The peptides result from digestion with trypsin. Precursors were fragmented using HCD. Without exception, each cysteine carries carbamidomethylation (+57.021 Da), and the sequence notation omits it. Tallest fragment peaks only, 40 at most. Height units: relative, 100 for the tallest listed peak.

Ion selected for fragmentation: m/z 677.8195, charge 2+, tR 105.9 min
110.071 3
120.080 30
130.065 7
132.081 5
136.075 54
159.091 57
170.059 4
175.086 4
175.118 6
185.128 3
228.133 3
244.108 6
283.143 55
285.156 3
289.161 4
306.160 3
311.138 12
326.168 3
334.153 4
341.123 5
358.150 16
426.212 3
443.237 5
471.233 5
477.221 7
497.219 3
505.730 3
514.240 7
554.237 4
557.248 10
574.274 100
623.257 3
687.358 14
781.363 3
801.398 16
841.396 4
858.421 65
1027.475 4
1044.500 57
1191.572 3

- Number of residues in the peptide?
  A total of 11 residues.

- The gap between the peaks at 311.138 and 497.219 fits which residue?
  The step is 186.081; tryptophan (W) has residue mass 186.079 and matches it.

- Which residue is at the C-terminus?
  R, that is, arginine.

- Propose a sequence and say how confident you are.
  YFWGNLPGMNR (very strong, 99%)

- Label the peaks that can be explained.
  120.080 immonium F; 136.075 immonium Y; 159.091 immonium W; 175.118 y1; 228.133 int NL; 244.108 int WG; 283.143 a2; 285.156 int GNL; 289.161 y2; 306.160 int FW-CO; 311.138 b2; 334.153 int FW; 358.150 int WGN; 471.233 int WGNL; 477.221 y4; 497.219 b3; 514.240 y9-NH3^2; 554.237 b4; 557.248 y5-NH3; 574.274 y5; 687.358 y6; 781.363 b6; 801.398 y7; 841.396 y8-NH3; 858.421 y8; 1027.475 y9-NH3; 1044.500 y9; 1191.572 y10

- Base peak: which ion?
  The peak at m/z 574.274 is assigned to y5, which represents the last 5 residues (PGMNR), charge 1+.

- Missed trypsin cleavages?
  No missed cleavages.